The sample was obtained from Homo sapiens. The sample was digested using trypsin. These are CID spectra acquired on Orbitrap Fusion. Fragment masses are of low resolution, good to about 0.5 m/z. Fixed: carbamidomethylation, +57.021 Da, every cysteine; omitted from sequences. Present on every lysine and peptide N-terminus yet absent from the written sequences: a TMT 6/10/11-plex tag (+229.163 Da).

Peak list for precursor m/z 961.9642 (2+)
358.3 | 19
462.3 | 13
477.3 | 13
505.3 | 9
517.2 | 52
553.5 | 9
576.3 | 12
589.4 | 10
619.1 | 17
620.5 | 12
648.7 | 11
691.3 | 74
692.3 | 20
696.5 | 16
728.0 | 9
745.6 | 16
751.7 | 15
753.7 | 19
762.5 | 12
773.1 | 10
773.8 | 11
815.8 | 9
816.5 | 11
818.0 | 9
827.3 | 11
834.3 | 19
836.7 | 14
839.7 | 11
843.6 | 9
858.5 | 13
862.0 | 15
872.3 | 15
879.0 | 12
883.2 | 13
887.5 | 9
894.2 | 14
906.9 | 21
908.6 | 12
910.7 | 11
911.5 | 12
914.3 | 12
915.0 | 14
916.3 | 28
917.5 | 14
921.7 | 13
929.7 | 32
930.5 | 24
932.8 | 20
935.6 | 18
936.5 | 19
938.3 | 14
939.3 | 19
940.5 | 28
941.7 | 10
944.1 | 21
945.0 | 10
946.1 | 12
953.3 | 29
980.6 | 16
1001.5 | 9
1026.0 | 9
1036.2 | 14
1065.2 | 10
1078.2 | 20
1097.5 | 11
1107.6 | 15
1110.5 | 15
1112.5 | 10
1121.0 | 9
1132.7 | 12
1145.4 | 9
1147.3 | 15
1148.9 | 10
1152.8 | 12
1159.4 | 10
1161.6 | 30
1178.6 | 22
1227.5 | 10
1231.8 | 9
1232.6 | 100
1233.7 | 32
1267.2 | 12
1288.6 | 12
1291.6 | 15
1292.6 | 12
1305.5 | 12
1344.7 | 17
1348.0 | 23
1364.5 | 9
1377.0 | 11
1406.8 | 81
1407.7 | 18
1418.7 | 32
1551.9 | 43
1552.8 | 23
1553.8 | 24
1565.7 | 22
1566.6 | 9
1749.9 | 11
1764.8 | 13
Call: QFADACGQALDVNER
How sure: 99%
Mods: only the fixed ones; Elemental formula: C77[13C]4H128N23[15N]O28S; Calculated mass: 1921.9155 Da; Bonds covered: 10 of 14; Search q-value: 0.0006; From protein: Dedicator of cytokinesis protein 10 (DOCK10, Q96BY6); Protein positions: 2103-2117; Organism: Homo sapiens
What each peak is:
| m/z | ion |
|---|---|
| 358.3 | b1 |
| 477.3 | a2 |
| 505.3 | b2 |
| 517.2 | y4 |
| 576.3 | b3 |
| 691.3 | b4 |
| 692.3 | b4 13C |
| 745.6 | y6 or b5-NH3 |
| 762.5 | b5 |
| 816.5 | y7 |
| 953.3 | precursor-H2O++ |
| 1001.5 | y9 |
| 1107.6 | b8 |
| 1161.6 | y10 |
| 1178.6 | b9 |
| 1232.6 | y11 |
| 1233.7 | y11 13C |
| 1291.6 | b10 |
| 1292.6 | b10 13C |
| 1406.8 | b11 |
| 1407.7 | b11 13C |
| 1418.7 | y13 |
| 1565.7 | y14 |
| 1566.6 | y14 13C |